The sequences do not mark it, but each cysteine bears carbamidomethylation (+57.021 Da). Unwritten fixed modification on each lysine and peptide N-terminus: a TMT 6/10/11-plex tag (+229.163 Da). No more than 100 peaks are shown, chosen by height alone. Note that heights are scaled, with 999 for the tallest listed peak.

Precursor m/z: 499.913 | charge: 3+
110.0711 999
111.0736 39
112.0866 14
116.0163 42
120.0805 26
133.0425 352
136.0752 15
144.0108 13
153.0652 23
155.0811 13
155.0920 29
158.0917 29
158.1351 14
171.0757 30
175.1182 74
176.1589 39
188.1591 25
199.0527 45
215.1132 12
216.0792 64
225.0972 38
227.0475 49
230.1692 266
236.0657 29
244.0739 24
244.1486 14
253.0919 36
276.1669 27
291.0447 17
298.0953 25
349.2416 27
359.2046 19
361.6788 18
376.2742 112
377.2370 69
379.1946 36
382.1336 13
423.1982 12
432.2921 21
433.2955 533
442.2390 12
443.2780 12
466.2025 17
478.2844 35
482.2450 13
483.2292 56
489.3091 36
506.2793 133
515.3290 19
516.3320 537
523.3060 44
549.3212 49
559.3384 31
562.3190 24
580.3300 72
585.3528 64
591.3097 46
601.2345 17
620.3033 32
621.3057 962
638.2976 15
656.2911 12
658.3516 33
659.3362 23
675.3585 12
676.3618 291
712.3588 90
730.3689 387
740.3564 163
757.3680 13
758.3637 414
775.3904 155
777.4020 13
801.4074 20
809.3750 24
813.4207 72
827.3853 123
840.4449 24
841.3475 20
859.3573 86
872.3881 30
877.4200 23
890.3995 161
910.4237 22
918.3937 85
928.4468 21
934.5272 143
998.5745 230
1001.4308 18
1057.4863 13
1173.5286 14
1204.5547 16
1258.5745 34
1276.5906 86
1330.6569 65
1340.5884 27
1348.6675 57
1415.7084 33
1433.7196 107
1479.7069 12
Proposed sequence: FEDHCM(ox)GK [0.99]
Backbone bonds with an ion: 7 of 7 | Protein: Uncharacterized protein (NEMVEDRAFT_v1g241995, A7S0I9) | Taxon: Nematostella vectensis | Observed mass: 1496.717 Da
Assignments:
  110.07 imm H
  111.07 imm H iso1
  120.08 imm F
  133.04 imm C(cam)
  225.10 DH-CO internal
  230.17 cleaved tag
  253.09 DH internal
  298.10 HC internal
  349.24 a1
  376.27 y1
  377.24 b1
  382.13 EDH internal
  433.30 y2
  478.28 a2
  506.28 b2
  516.33 y3-CH4SO
  562.32 y3-H2O
  580.33 y3
  621.31 b3
  676.36 y4-CH4SO
  730.37 a4
  740.36 y4
  758.36 b4
  813.42 y5-CH4SO
  877.42 y5
  890.40 a5
  918.39 b5
  928.45 y6-CH4SO
  1001.43 b6-CH4SO
  1057.49 y7-CH4SO

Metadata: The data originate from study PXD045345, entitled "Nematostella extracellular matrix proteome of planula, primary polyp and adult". organism=Nematostella vectensis. Sample details: material: decellularized mesoglea (extracellular matrix). Digested with trypsin. The mass spectrometer used for acquisition was Q Exactive.